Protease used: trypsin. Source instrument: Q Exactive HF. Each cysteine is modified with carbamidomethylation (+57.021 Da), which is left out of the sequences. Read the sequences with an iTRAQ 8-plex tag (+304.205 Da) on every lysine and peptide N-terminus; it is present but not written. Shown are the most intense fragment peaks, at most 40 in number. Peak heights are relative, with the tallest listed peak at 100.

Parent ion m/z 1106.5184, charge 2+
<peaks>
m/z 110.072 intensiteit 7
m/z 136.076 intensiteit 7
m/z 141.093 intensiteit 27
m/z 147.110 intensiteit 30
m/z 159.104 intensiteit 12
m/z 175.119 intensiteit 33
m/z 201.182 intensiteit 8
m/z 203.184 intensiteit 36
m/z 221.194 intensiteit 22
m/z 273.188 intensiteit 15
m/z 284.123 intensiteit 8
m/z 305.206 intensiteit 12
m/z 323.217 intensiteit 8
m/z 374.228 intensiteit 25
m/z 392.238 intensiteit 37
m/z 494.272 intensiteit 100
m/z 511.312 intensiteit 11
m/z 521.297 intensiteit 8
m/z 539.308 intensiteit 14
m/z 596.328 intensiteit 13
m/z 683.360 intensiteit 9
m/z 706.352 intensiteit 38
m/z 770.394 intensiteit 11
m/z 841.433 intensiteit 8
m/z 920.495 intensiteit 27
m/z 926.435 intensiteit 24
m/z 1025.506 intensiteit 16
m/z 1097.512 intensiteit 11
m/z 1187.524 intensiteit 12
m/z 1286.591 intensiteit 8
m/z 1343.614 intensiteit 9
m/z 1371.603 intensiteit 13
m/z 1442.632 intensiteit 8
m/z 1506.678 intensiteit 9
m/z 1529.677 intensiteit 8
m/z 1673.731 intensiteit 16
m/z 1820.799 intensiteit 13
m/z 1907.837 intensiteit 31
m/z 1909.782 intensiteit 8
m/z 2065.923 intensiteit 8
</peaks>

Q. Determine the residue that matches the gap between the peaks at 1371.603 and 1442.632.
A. They sit 71.029 apart, and that matches alanine (A) (residue mass 71.037).

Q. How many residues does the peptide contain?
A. Length: 18 residues.

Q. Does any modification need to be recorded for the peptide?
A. Negative.

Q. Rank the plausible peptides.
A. SFGSSAGCEVGYPDAFTR [0.99]

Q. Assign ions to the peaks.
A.
* 175.119 = y1
* 494.272 = y4
* 706.352 = y6
* 926.435 = y8
* 1025.506 = y9
* 1371.603 = y12
* 1442.632 = y13
* 1529.677 = y14
* 1673.731 = y16
* 1820.799 = y17
* 392.238 = b1
* 539.308 = b2
* 596.328 = b3
* 683.360 = b4
* 770.394 = b5
* 841.433 = b6
* 1187.524 = b9
* 1286.591 = b10
* 1343.614 = b11
* 1506.678 = b12
* 521.297 = b2-H2O
* 511.312 = a2
* 1097.512 = precursor-H2O++
* 284.123 = int(PDA)
* 136.076 = Imm-Y